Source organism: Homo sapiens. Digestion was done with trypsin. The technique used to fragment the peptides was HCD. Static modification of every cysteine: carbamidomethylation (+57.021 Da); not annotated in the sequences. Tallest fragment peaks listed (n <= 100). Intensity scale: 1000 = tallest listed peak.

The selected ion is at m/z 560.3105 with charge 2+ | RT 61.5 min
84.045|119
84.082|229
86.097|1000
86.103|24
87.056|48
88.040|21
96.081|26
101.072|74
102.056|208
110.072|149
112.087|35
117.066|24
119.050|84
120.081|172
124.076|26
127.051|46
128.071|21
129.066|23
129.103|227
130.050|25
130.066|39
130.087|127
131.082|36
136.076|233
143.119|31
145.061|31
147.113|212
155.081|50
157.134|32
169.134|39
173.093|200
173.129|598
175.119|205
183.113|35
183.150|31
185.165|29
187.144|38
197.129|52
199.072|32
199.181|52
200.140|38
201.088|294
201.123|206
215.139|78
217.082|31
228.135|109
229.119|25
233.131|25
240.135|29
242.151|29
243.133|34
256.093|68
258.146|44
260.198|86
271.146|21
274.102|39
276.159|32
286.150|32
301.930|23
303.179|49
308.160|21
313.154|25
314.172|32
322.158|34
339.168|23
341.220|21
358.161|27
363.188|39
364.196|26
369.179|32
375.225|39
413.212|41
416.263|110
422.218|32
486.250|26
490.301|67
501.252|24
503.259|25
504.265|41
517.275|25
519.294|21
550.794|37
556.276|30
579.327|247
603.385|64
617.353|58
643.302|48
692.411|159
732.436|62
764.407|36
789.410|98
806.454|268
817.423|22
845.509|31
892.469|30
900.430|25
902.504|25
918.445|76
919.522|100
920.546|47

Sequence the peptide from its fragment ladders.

The neutral mass is 1118.606 Da for the 2+ precursor at m/z 560.3105.

y ions read from the C-terminal end; the starting point is water plus a proton (19.018):
y1 175.119: +156.101 = R
y2 303.179: +128.060 = Q
y3 416.263: +113.084 = L/I
y4 579.327: +163.064 = Y
y5 692.411: +113.084 = L/I
y6 806.454: +114.043 = N
Remainder from the last y ion to MH+: 313.16 = an unread stretch

b series (read from the N-terminus; start 1.007, a proton):
b2 201.088: +200.081 = tentatively A + E, order unknown
b3 314.172: +113.084 = L/I

Result: [200.081]LNLYLQR, incomplete where a mass is shown. I and L are not distinguished.

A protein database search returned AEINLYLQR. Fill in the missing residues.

The gap of 200.081 is AE, calculated 200.080.
Calculated mass 1118.608 Da; observed 1118.606 Da.

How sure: 99%
Assignments: imm L/I = 86.097, b2 = 201.088, y6 = 806.454, y4 = 579.327, imm Y = 136.076, imm E = 102.056, y1 = 175.119, a2 = 173.093, y5 = 692.411, imm E-18 = 84.045, y3 = 416.263, imm Q = 101.072, y2 = 303.179, imm N = 87.056, imm R-17 = 112.087, y2-17 = 286.150, b3 = 314.172, y7-17 = 902.504, int. INL = 341.220
Likely interfering peptide: SLEGDLEDLK (2+), giving y1 = 147.113, b2 = 201.123, y2 = 260.198, y3 = 375.225, y4 = 504.265, y5 = 617.353, y8 = 918.445